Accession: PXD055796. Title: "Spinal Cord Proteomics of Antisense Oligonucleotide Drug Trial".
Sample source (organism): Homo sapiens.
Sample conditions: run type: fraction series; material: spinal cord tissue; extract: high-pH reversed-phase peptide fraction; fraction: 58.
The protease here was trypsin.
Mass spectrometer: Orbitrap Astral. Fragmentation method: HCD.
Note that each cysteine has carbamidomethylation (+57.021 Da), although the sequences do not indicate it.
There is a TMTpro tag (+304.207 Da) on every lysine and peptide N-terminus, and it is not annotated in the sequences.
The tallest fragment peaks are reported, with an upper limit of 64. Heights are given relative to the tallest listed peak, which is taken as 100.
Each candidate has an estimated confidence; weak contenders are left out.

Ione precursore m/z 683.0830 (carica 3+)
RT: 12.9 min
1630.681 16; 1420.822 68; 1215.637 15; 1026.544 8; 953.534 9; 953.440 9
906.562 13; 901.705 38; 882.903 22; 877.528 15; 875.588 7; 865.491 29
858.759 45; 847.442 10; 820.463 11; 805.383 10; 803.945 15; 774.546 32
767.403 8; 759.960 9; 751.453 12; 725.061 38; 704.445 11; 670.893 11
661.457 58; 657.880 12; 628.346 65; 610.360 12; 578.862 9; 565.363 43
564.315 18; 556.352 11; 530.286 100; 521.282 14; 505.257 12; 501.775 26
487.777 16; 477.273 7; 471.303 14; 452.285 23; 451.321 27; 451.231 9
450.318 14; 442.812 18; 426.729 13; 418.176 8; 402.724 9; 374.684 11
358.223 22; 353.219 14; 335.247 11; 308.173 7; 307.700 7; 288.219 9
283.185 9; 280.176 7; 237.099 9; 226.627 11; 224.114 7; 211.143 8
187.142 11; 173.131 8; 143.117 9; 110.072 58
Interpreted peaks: [(451.321, "y1+ +K"), (661.457, "y3+ +PL"), (774.546, "y4+ +L"), (875.588, "y5+ +T"), (452.285, "b1+ +F"), (565.363, "b2+ +I"), (751.453, "b3+ +W"), (865.491, "b4+ +N"), (501.775, "b5++ +H"), (530.286, "b6++ +G"), (521.282, "b6-H2O++"), (628.346, "b8-H2O++"), (211.143, "int. LP"), (308.173, "int. HGI"), (110.072, "Imm-H")]
Peptide call: FIWNHGITLPLK, 99%
PTMs: only the fixed ones
Theoretical neutral mass: 2046.2275 Da
Error: -0.2 ppm
Intensity explained: 42%
Backbone bonds with an ion: 10 of 11
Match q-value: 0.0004
Source protein: Transcription initiation factor TFIID subunit 7 (TAF7, Q15545)
Location: 130-141
Protein's organism: Homo sapiens
Observed mass: 2046.227 Da